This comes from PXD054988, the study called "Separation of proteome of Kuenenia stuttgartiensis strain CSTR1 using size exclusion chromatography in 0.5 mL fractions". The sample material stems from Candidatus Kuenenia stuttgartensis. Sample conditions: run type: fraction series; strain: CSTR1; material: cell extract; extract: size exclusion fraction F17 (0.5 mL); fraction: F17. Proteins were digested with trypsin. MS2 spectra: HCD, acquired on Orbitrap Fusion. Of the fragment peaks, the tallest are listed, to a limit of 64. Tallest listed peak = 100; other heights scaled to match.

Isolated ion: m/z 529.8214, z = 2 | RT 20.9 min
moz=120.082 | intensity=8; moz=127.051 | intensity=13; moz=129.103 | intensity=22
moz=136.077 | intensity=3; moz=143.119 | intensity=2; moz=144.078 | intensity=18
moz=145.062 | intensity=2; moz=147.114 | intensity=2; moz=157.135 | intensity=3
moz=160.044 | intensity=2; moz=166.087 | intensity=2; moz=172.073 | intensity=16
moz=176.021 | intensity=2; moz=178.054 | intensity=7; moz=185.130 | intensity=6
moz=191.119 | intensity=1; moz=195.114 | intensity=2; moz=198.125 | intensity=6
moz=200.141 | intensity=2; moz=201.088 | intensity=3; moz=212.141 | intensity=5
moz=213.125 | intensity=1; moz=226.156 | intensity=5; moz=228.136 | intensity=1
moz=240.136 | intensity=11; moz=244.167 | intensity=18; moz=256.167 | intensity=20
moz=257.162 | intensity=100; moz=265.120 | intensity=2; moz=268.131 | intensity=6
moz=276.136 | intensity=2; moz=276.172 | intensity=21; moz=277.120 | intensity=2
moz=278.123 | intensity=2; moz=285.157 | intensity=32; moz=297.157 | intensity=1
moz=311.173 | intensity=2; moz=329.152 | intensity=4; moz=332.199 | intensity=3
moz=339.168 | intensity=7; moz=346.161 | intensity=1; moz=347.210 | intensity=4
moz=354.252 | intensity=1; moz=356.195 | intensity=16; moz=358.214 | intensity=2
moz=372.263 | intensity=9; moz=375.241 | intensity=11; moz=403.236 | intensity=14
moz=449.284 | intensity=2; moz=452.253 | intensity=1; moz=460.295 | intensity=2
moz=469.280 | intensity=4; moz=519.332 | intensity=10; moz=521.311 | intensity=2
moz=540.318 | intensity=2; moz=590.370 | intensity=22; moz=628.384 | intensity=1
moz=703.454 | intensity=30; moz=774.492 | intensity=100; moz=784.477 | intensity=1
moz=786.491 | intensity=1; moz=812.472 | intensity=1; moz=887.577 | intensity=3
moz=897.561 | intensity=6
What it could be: {"(cam)-NIALAFKPK": "favoured"}
Annotated peaks: 120.082 F immonium; 129.103 y1-H2O; 144.078 a1; 147.114 y1; 157.135 int(IA-CO); 172.073 b1; 185.130 int(IA); 226.156 y2-H2O; 244.167 y2; 256.167 int(ALA); 257.162 a2; 268.131 b2-NH3; 276.172 int(FK); 285.157 b2; 332.199 int(LAF); 339.168 b3-NH3; 347.210 int(AFK); 354.252 y3-H2O; 356.195 b3; 372.263 y3; 403.236 int(ALAF); 452.253 b4-NH3; 460.295 int(LAFK); 469.280 b4; 519.332 y4; 521.311 prec-NH3++; 540.318 b5; 590.370 y5; 703.454 y6; 774.492 y7; 887.577 y8